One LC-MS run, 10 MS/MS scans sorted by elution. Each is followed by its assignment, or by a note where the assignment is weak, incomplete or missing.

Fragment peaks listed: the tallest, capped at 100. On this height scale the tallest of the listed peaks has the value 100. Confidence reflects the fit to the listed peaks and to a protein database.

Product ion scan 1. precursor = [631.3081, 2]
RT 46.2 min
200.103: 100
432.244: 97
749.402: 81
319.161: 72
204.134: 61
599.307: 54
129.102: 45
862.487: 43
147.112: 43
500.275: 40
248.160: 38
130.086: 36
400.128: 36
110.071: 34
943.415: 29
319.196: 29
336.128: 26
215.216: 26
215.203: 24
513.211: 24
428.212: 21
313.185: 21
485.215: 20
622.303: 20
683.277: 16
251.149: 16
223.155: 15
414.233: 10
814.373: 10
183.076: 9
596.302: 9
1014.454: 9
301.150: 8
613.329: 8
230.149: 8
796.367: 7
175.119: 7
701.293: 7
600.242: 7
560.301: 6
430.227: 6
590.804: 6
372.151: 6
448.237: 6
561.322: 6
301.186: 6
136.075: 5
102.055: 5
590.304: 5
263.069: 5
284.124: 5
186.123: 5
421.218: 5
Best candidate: no reliable match
Observed mass: 1260.602 Da

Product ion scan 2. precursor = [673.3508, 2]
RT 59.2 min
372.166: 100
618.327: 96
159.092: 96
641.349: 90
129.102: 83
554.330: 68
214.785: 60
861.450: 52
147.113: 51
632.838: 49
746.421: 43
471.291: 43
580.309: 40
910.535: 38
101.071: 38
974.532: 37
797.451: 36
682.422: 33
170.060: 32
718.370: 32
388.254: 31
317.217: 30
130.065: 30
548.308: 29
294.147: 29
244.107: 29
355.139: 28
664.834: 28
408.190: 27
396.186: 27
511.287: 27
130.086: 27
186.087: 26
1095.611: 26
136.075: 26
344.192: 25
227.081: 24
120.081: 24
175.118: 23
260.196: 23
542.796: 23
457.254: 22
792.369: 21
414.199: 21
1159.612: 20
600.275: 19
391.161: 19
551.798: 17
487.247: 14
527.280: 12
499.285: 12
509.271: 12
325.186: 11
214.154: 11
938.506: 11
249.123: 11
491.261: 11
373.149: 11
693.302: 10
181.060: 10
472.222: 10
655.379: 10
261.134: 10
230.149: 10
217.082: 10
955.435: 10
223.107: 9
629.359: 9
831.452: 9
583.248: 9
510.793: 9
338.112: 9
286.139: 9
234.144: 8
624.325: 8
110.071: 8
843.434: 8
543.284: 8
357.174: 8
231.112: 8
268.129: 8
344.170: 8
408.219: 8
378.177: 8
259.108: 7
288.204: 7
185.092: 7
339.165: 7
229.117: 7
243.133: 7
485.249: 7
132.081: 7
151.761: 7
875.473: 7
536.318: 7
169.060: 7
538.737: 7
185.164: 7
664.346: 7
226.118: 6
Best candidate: no peptide assigned
Observed mass: 1344.687 Da

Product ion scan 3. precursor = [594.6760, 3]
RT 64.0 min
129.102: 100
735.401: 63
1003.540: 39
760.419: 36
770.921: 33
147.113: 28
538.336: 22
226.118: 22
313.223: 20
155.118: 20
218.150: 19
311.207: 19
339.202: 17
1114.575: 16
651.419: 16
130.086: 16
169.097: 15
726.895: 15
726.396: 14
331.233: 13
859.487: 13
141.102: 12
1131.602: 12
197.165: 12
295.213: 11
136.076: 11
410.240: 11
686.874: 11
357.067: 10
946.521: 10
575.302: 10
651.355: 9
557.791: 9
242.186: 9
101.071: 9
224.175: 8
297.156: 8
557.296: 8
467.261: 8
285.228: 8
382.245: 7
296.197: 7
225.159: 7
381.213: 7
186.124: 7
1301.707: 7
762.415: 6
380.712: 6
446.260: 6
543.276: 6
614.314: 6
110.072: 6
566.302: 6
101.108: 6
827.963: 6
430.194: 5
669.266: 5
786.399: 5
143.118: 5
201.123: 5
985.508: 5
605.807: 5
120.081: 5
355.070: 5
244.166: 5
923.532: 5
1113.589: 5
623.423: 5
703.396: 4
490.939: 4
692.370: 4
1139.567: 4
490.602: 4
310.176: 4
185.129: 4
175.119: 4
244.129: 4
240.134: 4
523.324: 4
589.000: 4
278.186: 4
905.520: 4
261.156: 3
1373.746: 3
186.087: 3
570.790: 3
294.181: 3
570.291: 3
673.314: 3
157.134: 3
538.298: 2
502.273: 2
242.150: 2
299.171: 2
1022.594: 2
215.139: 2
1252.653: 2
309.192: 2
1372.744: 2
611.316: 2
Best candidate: unidentified
Observed mass: 1781.006 Da

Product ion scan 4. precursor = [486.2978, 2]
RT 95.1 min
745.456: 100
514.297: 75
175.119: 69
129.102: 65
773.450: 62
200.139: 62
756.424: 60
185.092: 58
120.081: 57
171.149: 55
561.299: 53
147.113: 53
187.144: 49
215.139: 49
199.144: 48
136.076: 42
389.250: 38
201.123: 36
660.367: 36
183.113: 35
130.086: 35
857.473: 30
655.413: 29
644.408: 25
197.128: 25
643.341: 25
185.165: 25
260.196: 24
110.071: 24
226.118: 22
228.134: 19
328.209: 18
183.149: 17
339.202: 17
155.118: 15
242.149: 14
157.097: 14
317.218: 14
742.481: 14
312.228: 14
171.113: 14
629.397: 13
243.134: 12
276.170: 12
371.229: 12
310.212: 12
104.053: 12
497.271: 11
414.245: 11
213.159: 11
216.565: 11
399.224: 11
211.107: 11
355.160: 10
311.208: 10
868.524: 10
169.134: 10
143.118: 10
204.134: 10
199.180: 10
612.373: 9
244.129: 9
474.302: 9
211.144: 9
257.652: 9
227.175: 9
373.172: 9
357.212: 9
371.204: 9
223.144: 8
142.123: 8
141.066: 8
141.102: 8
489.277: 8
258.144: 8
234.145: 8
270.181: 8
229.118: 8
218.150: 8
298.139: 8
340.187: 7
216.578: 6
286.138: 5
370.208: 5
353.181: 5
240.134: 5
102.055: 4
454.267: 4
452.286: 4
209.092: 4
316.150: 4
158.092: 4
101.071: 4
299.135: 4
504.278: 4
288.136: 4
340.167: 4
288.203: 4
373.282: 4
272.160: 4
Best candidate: VVLVGN[+0.9840]LTR
Conf.: 99%
Modifications: deamidation on N6
Calculated monoisotopic mass: 970.5811 Da
Observed mass: 970.581 Da
Fragment annotation: 158.09 y1-NH3; 171.15 a2; 175.12 y1; 199.14 b2; 244.13 y4-NH3++; 270.18 int(LVG); 276.17 y2; 286.14 int(GN[+0.9840]L); 312.23 b3; 389.25 y3; 504.28 y4; 561.30 y5; 643.34 y6-NH3; 660.37 y6; 756.42 y7-NH3; 773.45 y7

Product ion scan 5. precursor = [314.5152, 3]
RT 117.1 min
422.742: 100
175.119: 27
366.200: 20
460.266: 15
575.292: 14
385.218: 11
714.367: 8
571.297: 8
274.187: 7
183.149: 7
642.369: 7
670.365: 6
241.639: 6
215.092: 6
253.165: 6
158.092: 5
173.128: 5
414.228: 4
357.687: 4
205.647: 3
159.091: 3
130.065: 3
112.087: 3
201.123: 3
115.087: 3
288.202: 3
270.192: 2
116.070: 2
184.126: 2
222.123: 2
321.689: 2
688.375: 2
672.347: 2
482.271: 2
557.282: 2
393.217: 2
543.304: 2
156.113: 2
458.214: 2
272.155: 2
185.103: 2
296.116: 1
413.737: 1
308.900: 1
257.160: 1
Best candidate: PIRDWVR
Conf.: 99%
Modifications: none
Calculated monoisotopic mass: 940.5243 Da
Observed mass: 940.524 Da
Fragment annotation: 112.09 immonium R-NH3; 158.09 y1-NH3; 159.09 immonium W; 175.12 y1; 183.15 a2; 184.13 b3++; 222.12 y3-NH3++; 241.64 b4++; 257.16 y2-NH3; 270.19 int(IR); 274.19 y2; 357.69 y5-NH3++; 366.20 y5++; 385.22 int(IRD); 413.74 y6-H2O++; 414.23 y6-NH3++; 422.74 y6++; 458.21 int(RDW); 460.27 y3; 482.27 b4; 557.28 y4-H2O; 571.30 int(IRDW); 575.29 y4; 714.37 y5-NH3

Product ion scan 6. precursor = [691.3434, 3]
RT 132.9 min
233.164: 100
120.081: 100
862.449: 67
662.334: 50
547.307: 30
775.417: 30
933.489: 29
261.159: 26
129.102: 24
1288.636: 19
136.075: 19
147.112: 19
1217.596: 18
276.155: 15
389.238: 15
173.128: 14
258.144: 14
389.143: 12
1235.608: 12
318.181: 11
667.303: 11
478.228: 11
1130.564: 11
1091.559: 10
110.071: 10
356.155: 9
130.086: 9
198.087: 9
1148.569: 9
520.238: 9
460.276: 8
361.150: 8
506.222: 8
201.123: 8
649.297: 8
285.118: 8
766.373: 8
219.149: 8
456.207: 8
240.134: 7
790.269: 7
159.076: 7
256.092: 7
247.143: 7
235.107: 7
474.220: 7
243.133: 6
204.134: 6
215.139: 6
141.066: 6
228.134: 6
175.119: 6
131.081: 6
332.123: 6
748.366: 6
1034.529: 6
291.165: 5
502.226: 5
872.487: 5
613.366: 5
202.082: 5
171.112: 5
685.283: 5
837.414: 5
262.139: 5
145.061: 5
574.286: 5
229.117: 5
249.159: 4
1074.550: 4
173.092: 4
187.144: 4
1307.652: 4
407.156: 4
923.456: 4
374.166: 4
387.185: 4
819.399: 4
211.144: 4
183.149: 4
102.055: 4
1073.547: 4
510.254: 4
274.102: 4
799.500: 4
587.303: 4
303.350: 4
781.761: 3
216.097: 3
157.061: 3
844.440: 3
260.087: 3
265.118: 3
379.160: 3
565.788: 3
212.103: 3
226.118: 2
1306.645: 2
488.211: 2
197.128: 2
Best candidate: FLGN[+0.9840]SFVASGGTASLDSAIEK
Conf.: 95%
Modifications: deamidation on N4
Calculated monoisotopic mass: 2071.0110 Da
Observed mass: 2071.008 Da
Fragment annotation: 102.06 immonium E; 120.08 immonium F; 129.10 y1-H2O; 130.09 y1-NH3; 131.08 int(AS-CO); 141.07 int(AS-H2O); 145.06 int(SG); 147.11 y1; 159.08 int(AS); 171.11 int(LG); 173.09 int(TA); 173.13 int(SL-CO); 198.09 int(ASG-H2O); 201.12 int(SL); 202.08 int(SGG); 215.14 int(IE-CO); 216.10 int(ASG); 219.15 int(FV-CO); 229.12 int(LD); 233.16 a2; 235.11 int(SF); 243.13 int(IE); 247.14 int(FV); 256.09 int(DSA-H2O); 258.14 y2-H2O; 260.09 int(GN[+0.9840]S); 261.16 b2; 274.10 int(DSA); 276.16 y2; 318.18 b3; 387.19 int(ASLD); 389.24 y3; 407.16 int(GN[+0.9840]SF); 460.28 y4; 502.23 b5-H2O; 520.24 b5; 547.31 y5; 565.79 y12-H2O++; 649.30 b6-H2O; 662.33 y6; 667.30 b6; 748.37 b7-H2O; 766.37 b7; 775.42 y7; 819.40 b8-H2O; 837.41 b8; 844.44 y8-H2O; 862.45 y8; 933.49 y9; 1034.53 y10; 1073.55 y11-H2O; 1074.55 y11-H2O 13C; 1091.56 y11; 1130.56 y12-H2O; 1148.57 y12; 1217.60 y13-H2O; 1235.61 y13; 1288.64 y14-H2O; 1306.65 y14

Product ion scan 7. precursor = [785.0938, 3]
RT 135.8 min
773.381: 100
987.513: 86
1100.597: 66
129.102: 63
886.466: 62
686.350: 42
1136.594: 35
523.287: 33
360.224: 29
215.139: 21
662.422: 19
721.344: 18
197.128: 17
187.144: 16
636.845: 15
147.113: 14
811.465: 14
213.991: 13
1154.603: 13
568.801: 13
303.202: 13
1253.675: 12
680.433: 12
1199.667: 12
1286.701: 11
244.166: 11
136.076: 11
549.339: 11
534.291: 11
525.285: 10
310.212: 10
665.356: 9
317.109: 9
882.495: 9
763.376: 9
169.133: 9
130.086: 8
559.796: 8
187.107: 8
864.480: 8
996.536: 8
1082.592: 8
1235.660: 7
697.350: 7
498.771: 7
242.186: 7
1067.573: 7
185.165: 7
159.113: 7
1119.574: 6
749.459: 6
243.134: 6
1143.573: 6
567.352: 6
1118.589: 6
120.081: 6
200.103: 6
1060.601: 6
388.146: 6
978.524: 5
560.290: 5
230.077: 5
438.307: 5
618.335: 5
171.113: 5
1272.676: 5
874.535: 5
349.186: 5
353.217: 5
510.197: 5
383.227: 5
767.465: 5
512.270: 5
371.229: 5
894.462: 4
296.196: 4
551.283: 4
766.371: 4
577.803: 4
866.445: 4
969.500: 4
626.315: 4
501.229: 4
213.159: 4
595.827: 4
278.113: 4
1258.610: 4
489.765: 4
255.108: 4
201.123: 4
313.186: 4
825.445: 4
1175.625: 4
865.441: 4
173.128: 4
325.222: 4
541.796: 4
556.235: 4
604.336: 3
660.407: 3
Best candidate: no confident match
Observed mass: 2352.260 Da

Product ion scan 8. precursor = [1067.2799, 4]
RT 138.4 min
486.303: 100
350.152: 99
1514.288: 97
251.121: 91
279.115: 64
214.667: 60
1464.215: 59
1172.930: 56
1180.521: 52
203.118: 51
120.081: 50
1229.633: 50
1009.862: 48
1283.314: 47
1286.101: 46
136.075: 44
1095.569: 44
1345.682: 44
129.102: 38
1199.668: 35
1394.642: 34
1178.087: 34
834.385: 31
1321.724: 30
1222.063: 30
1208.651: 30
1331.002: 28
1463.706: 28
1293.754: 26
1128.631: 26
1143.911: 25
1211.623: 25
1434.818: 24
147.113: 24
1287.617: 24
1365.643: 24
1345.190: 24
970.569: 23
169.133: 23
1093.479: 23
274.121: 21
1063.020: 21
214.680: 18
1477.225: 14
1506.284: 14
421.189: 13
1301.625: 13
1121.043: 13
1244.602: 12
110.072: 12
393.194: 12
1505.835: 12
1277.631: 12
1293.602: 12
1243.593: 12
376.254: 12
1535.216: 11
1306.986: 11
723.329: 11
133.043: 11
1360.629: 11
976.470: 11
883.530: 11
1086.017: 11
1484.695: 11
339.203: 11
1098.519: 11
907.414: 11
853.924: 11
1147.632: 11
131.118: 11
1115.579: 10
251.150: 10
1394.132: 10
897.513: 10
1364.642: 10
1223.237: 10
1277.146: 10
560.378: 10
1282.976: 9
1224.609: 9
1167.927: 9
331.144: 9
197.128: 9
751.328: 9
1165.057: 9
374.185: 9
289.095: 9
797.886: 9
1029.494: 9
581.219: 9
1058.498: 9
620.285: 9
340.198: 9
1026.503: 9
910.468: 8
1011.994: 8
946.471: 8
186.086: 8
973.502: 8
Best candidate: FMAAC[+57.0215]GLSSDVVPQLH[+15.9949]QTTIFSSHEALLLNYEEALTKK selected as M+1
Conf.: 55%
Other candidates: FMAAC[+57.0215]GLSSDVVPQLHQTTIFSSH[+15.9949]EALLLNYEEALTKK selected as M+1 (confidence 25%); FMAAC[+57.0215]GLSSDVVP[+15.9949]QLHQTTIFSSHEALLLNYEEALTKK selected as M+1 (confidence 10%)
Observed mass: 4265.090 Da (M+1 peak)
Fragment annotation (top candidate): 110.07 immonium H; 120.08 immonium F; 129.10 y1-H2O; 133.04 immonium C(cam); 136.08 immonium Y; 147.11 y1; 251.12 a2; 274.12 int(MAA); 279.12 b2; 289.10 int(AC[+57.0215]G); 331.14 int(C[+57.0215]GL); 339.20 int(PQL); 350.15 b3; 376.25 y3; 393.19 a4; 421.19 b4; 560.38 y5; 581.22 b5; 723.33 a7; 751.33 b7; 973.50 y17++; 1009.86 y26+++; 1095.57 y9; 1208.65 y10; 1321.72 y11; 1345.19 y23++; 1345.68 y23++ 13C; 1434.82 y12; 1463.71 b27-H2O++; 1464.22 b27-H2O++ 13C; 1505.84 y13; 1514.29 y26++

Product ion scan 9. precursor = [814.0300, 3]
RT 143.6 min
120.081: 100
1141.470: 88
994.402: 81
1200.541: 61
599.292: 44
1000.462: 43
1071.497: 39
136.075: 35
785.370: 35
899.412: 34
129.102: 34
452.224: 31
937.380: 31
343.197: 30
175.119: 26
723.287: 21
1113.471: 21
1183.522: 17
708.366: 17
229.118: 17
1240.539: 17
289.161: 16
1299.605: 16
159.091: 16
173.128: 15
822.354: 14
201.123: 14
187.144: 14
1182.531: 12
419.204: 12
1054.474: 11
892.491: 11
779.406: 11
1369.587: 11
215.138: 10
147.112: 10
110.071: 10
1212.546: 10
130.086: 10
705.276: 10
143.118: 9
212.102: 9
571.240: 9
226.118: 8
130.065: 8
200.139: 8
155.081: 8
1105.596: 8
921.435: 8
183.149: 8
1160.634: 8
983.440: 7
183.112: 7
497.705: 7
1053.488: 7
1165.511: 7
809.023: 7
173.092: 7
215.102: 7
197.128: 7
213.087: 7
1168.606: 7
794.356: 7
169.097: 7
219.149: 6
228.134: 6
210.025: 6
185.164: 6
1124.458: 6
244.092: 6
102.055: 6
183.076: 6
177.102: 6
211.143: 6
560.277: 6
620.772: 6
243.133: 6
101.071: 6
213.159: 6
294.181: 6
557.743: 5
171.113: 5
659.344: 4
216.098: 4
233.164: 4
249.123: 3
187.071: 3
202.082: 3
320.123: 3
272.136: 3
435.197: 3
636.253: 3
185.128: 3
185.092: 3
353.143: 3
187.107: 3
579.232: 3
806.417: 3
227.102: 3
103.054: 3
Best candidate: none found
Observed mass: 2439.068 Da

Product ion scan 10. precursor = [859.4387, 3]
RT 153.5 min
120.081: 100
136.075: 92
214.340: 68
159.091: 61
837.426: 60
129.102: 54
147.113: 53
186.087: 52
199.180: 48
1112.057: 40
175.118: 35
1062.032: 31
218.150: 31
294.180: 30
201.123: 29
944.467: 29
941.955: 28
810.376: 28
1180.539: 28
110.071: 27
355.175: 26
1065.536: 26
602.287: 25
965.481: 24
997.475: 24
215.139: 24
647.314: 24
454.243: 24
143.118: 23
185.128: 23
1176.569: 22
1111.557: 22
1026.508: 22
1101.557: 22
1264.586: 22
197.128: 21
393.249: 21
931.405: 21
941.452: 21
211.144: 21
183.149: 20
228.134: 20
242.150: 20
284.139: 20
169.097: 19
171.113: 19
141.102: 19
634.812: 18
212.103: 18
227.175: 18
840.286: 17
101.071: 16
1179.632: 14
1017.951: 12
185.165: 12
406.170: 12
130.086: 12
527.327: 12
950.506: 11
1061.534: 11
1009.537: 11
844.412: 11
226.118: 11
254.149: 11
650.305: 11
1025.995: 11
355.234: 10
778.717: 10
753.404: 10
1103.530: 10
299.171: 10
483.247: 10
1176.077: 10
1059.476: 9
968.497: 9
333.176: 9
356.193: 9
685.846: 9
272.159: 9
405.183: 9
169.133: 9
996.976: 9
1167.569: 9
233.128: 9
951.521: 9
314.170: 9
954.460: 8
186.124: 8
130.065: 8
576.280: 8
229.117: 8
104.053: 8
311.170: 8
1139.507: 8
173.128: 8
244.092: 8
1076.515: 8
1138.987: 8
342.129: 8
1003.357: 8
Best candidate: APWVIQGPGENAGVIDIGGGMAAVFK with a sodium ion in place of a proton (+21.982 Da) (unlocalised)
Conf.: 40%
Other candidates: something else (confidence 60%)
Observed mass: 2575.294 Da
Fragment annotation: 101.07 immonium Q; 104.05 immonium M; 120.08 immonium F; 129.10 y1-H2O; 130.09 y1-NH3; 141.10 a2; 147.11 y1; 159.09 immonium W; 169.10 b2; 197.13 y3++; 212.10 int(GPG); 228.13 int(AGV); 242.15 int(AAV); 294.18 y2; 299.17 int(IQG); 355.18 b3; 393.25 y3; 454.24 b4; 837.43 y9; 941.45 y20++; 941.96 y20++ 13C; 950.51 y10; 996.98 y21-NH3++; 1062.03 y22++; 1065.54 y11; 1111.56 y23++; 1112.06 y23++ 13C

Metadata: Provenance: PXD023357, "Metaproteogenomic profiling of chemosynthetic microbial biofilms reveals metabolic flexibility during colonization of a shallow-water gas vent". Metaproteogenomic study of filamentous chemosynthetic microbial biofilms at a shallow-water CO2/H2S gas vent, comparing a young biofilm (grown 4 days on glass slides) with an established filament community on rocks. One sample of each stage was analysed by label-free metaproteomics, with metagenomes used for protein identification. The sample: organism: microbial mat metagenome (Epsilon- and Gammaproteobacteria); material: filamentous microbial biofilm; setting: shallow-water marine gas vent, about 3 m depth; extract: total protein, Laemmli buffer and urea, in-gel trypsin digest; method: label-free nanoLC-MS/MS, C18, Q Exactive HF, data-dependent acquisition. Enzyme used for proteolysis: trypsin.